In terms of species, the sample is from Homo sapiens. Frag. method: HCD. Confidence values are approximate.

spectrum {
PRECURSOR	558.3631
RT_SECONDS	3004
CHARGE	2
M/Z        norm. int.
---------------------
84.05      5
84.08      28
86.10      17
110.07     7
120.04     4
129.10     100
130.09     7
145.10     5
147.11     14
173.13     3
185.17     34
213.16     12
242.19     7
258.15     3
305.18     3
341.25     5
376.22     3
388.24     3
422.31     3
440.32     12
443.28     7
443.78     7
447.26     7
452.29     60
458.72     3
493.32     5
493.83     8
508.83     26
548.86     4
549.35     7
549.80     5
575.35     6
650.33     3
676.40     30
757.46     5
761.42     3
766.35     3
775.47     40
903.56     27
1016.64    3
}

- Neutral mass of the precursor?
  Taking the proton mass 1.00728 off the m/z and then multiplying by 2 gives 1114.712 Da.

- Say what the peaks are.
  * 147.11 = y1
* 305.18 = y3
* 376.22 = y4
* 447.26 = y5
* 575.35 = y6
* 676.40 = y7
* 775.47 = y8
* 388.24 = y8++
* 903.56 = y9
* 452.29 = y9++
* 1016.64 = y10
* 508.83 = y10++
* 213.16 = b2
* 341.25 = b3
* 440.32 = b4
* 129.10 = y1-H2O
* 130.09 = y1-NH3
* 757.46 = y8-H2O
* 443.28 = y9-H2O++
* 443.78 = y9-NH3++
* 422.31 = b4-H2O
* 185.17 = a2
* 549.35 = precursor-H2O++
* 242.19 = int. LK
* 84.08 = Imm-K-NH3
* 86.10 = Imm-L/I

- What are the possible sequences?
  VLKVTKAAGTK 0.99

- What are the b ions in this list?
  b2, b3 and b4.